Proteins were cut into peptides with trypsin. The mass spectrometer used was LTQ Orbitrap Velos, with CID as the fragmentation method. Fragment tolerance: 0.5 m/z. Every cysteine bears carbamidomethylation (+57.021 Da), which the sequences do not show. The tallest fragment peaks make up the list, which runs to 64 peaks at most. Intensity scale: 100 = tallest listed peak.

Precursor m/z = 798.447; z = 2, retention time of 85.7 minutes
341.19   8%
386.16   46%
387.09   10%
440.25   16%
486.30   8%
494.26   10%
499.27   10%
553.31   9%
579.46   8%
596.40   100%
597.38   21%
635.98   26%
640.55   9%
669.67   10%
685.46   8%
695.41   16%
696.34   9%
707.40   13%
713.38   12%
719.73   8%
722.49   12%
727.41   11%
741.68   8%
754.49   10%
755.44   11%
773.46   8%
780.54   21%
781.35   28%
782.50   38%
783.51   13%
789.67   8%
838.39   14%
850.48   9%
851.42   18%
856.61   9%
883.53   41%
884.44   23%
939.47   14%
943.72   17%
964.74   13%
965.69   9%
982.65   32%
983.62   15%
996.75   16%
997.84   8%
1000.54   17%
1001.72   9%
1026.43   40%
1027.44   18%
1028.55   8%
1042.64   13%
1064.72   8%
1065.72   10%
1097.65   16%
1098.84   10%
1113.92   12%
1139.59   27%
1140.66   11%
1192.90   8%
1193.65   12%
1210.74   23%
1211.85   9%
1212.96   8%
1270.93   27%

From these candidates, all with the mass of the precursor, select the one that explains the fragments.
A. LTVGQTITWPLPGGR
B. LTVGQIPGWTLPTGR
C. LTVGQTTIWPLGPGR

LTVGQTITWPLPGGR, candidate A. b and y ions matched to peaks: 11 for A, 3 for B and 9 for C.

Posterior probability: 99%
Annotation:
386.16 y4
387.09 y4 13C
499.27 y5 or b5
579.46 y6-17
596.40 y6
597.38 y6 13C
685.46 a7
695.41 b7-18
696.34 b7-18 13C
713.38 b7
782.50 y7
783.51 y7 13C
789.67 precursor-18(2+)
883.53 y8
884.44 y8 13C
982.65 b9-18
983.62 b9-18 13C
996.75 y9
997.84 y9 13C
1000.54 b9
1001.72 b9 13C
1097.65 y10 or b10
1193.65 b11-17
1210.74 b11
1211.85 b11 13C